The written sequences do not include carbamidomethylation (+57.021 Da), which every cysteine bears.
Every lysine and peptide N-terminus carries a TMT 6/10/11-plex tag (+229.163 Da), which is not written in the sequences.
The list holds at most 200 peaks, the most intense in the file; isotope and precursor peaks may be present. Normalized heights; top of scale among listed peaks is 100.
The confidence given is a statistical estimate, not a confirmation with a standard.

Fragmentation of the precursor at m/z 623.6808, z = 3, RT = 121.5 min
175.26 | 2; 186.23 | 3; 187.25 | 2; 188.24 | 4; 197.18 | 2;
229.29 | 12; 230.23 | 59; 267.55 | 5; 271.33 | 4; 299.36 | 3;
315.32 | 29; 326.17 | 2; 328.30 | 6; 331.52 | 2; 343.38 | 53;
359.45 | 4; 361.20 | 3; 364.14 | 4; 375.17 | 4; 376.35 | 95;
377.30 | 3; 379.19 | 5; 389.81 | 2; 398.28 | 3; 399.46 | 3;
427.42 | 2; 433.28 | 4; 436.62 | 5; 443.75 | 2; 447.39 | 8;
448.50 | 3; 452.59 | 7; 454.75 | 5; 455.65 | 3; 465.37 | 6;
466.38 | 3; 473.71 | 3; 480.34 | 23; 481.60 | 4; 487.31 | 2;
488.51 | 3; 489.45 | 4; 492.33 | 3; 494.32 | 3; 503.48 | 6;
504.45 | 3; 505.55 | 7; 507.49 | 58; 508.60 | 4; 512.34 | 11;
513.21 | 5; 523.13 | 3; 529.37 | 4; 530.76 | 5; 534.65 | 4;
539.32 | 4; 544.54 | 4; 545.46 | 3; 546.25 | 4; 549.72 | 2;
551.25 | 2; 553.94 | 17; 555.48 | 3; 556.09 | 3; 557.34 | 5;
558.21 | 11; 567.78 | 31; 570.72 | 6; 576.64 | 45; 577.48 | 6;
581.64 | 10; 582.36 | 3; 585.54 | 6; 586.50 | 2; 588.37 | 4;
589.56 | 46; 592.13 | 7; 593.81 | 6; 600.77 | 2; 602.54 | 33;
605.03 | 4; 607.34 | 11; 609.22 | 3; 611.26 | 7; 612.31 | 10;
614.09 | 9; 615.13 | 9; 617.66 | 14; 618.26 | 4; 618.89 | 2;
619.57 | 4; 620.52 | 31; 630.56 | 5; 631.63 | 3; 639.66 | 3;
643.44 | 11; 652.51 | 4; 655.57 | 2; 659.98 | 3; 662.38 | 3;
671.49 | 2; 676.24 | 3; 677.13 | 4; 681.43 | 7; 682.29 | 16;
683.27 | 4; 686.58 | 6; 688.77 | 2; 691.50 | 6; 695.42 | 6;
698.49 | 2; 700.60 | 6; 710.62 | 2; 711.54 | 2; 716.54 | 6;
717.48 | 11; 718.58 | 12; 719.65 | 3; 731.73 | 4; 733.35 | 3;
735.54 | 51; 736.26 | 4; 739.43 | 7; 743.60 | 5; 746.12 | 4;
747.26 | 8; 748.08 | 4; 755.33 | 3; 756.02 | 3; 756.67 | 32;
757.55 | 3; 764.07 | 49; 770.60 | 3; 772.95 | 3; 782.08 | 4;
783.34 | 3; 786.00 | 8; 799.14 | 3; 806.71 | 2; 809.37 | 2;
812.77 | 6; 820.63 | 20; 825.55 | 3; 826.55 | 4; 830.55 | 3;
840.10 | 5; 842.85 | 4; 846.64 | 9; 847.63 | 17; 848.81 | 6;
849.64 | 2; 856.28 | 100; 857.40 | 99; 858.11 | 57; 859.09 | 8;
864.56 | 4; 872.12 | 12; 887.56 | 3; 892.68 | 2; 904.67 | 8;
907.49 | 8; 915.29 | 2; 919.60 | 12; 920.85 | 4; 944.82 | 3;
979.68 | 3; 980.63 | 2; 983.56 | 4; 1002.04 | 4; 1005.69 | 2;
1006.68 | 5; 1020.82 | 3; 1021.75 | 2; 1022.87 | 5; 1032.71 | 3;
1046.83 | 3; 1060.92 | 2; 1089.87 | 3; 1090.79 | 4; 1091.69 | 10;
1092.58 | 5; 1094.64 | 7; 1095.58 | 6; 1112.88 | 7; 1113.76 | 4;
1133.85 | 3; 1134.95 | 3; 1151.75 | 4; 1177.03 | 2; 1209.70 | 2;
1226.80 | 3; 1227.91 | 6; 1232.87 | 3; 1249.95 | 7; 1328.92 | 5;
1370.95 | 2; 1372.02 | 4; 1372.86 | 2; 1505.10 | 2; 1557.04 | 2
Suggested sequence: no peptide assigned

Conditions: Species of origin: Mus musculus. Recorded for this sample: strain: Diversity Outbred; material: heart; mixed in run: 10 mice of ages 6, 12 and 18 months, both sexes. Digest: trypsin. The instrument in this experiment was Orbitrap Fusion; ions were fragmented by CID. The fragment scans are low resolution (about ±0.5 m/z).